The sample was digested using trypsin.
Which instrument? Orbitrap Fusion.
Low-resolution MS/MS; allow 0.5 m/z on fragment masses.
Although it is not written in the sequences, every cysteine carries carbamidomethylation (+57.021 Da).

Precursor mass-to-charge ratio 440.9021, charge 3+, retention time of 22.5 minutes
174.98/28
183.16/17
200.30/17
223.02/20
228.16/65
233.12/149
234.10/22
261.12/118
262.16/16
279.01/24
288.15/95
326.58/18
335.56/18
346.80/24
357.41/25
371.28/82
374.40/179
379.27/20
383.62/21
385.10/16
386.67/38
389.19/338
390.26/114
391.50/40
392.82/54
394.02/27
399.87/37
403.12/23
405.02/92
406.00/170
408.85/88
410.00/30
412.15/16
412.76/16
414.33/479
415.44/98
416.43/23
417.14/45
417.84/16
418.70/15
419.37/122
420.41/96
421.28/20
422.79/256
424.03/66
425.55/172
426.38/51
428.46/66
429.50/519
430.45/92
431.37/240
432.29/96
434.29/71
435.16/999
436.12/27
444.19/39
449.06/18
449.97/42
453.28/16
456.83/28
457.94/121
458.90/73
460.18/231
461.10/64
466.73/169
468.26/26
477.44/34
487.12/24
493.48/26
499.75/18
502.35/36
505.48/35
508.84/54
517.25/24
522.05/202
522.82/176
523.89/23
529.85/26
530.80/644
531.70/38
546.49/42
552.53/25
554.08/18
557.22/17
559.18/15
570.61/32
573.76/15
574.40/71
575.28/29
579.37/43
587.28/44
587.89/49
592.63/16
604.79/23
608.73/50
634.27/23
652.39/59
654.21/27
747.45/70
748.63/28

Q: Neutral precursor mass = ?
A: Using (m/z − 1.00728) × 3, the mass is 1319.684 Da.

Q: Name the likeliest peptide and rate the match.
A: FLKENDNATIR
Reliability: very high, 99%

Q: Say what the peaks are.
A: 174.98 (y1) | 233.12 (a2) | 261.12 (b2) | 288.15 (y2) | 371.28 (b3-H2O or y3-H2O) | 374.40 (b6++) | 389.19 (y3 or b3) | 431.37 (b7++) | 435.16 (precursor-H2O+++) | 460.18 (y4) | 461.10 (y4 isotope) | 466.73 (y8++ or b8++) | 530.80 (y9++) | 587.28 (y10++)

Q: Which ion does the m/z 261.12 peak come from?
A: The signal at m/z 261.12 corresponds to b2, namely the first 2 residues (FL), charge 1+.

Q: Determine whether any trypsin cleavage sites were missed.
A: Missed cleavages: 1; C-terminal to K3.

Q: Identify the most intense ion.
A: The signal at m/z 435.16 corresponds to precursor-H2O+++, namely the whole peptide after loss of water.